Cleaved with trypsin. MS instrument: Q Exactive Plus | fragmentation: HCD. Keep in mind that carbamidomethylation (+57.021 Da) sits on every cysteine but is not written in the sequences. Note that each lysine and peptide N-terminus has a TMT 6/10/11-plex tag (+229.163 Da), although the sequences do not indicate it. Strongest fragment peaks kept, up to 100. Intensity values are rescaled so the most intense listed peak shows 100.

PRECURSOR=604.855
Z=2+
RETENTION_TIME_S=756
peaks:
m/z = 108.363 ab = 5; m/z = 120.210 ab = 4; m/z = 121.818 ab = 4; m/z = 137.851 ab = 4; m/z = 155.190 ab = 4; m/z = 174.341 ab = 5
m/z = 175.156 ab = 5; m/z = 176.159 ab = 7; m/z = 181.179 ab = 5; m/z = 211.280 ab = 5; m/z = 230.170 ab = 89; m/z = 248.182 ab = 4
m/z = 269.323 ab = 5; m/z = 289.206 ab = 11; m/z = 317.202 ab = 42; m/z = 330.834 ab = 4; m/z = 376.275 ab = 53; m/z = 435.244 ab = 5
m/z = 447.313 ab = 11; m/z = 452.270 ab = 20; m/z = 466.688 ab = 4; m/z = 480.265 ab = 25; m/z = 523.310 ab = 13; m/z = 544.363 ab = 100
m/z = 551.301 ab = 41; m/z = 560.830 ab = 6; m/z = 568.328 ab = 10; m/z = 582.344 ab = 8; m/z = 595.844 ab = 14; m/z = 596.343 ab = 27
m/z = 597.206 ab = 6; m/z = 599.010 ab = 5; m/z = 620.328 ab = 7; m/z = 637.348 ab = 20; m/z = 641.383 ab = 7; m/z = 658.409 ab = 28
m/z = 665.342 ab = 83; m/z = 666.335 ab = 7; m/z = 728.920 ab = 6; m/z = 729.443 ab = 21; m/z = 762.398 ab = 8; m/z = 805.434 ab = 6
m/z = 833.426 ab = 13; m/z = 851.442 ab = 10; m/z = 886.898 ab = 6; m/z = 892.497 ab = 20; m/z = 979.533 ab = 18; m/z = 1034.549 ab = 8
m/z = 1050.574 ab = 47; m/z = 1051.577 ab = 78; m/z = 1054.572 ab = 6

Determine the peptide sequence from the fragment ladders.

At charge 2+, a precursor m/z of 604.855 gives a neutral mass of 1207.695 Da.

The y ladder begins at 19.018 (water plus a proton) and is read from the C-terminus:
y1 376.275: +357.257 = K(+229.16)
y2 447.313: +71.038 = A
y3 544.363: +97.050 = P
y4 658.409: +114.046 = N
y5 729.443: +71.034 = A
y6 892.497: +163.054 = Y
From the last y ion to the intact peptide (MH+): 316.21 = S with the terminal +229.16

b series, N-terminal residue first, counted from a proton (1.007):
b1 317.202: +316.195 = S with the terminal +229.16
b2 480.265: +163.063 = Y
b3 551.301: +71.036 = A
b4 665.342: +114.041 = N
b5 762.398: +97.056 = P
b6 833.426: +71.028 = A
Final b -> MH+ less water: 357.27 = K(+229.16)

The peptide assignment is SYANPAK, for which the calculated mass is 1207.697 Da.

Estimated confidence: confident
Annotated peaks: 230.17: cleaved tag, 289.21: a1, 317.20: b1, 376.28: y1, 447.31: y2, 452.27: a2, 480.27: b2, 523.31: a3, 544.36: y3, 551.30: b3, 595.84: parent-H2O^2, 596.34: parent-NH3^2, 637.35: a4, 641.38: y4-NH3, 658.41: y4, 665.34: b4, 729.44: y5, 762.40: b5, 805.43: a6, 833.43: b6, 892.50: y6